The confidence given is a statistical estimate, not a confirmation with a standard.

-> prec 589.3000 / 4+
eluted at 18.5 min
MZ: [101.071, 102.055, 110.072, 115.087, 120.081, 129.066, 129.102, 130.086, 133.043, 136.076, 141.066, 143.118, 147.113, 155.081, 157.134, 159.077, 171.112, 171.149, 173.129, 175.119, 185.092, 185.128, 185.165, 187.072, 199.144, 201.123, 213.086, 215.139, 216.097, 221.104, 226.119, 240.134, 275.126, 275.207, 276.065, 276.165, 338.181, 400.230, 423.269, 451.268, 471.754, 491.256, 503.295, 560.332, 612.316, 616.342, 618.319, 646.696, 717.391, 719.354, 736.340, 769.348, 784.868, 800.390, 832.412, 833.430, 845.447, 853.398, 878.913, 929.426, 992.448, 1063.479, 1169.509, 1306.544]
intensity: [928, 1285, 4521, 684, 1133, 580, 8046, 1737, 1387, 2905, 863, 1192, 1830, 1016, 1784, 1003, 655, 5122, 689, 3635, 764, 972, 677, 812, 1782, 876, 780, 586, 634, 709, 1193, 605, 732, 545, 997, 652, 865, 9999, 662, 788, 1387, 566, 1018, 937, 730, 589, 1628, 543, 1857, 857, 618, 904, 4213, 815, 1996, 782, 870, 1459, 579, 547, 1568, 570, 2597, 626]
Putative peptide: VVLSLHHPPDRTSDSTPDPQR 0.90
Theoretical neutral mass: 2353.1775 Da; Precursor mass error: -2.8 ppm; Intensity explained: 38%; Taxon: Homo sapiens; Measured neutral mass: 2353.171 Da
Assigned peaks:
ion	m/z
Imm-Q	101.071
Imm-H	110.072
a2	171.149
y1	175.119
b2	199.144
int. SLH	338.181
y3	400.230
int. LSLH	451.268
y19(3+)	719.354
y13(2+)	736.340
y14(2+)	784.868
y7	800.390
y15(2+)	853.398

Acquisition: The sample was prepared from Homo sapiens. Sample details: material: peripheral blood mononuclear cells; treatment: untreated control; extract: nuclear proteins; method: Q Exactive LC-MS/MS. Enzyme used for proteolysis: trypsin. The experiment used HCD for fragmentation.